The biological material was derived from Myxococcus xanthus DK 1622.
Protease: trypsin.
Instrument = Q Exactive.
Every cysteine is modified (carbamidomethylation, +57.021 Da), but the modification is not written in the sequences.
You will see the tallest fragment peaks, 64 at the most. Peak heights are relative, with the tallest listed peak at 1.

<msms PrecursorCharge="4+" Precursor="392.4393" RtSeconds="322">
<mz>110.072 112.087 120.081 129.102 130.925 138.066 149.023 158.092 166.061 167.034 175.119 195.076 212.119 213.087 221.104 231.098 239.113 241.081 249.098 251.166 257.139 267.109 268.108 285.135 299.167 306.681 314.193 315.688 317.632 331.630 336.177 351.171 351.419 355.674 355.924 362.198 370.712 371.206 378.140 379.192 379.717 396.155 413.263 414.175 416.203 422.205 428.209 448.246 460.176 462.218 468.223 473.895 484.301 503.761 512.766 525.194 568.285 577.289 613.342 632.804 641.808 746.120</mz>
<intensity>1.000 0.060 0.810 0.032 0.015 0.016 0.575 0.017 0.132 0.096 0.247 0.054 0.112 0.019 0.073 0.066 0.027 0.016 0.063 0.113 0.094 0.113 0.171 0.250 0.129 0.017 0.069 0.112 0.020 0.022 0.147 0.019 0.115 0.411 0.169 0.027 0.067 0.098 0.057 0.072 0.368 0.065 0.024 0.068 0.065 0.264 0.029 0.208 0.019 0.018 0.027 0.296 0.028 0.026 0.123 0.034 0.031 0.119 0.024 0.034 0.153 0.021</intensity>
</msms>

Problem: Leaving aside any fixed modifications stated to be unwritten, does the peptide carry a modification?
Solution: Negative.

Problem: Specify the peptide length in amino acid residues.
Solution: The peptide is 12 residues long.

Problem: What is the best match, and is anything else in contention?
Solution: FHEEEHQEAVRR
Probability: 0.99
Other candidates: none

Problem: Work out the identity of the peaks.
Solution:
110.07 H immonium
120.08 F immonium
355.67 y(11)⁴⁺
379.72 y(6)²⁺
473.90 y(11)³⁺
285.14 b(2)
175.12 y(1)
448.25 y(7)²⁺
355.92 y(11)⁴⁺ M+1
641.81 y(10)²⁺
299.17 y(7)³⁺
512.77 y(8)²⁺
577.29 y(9)²⁺
251.17 y(4)²⁺
267.11 int(HE)
315.69 y(5)²⁺
371.21 y(6)-NH3²⁺
257.14 a(2)
314.19 y(2)-NH3
414.18 b(3)
370.71 y(6)-H2O²⁺
396.16 b(6)-H2O²⁺
249.10 int(HE-H2O)
112.09 R-NH3 immonium
525.19 int(HEEE)
632.80 y(10)-H2O²⁺
568.29 y(9)-H2O²⁺
428.21 y(10)³⁺
484.30 y(4)-NH3
239.11 int(HE-CO)
503.76 y(8)-H2O²⁺
613.34 y(5)-NH3
413.26 y(3)-NH3
158.09 y(1)-NH3
306.68 y(5)-H2O²⁺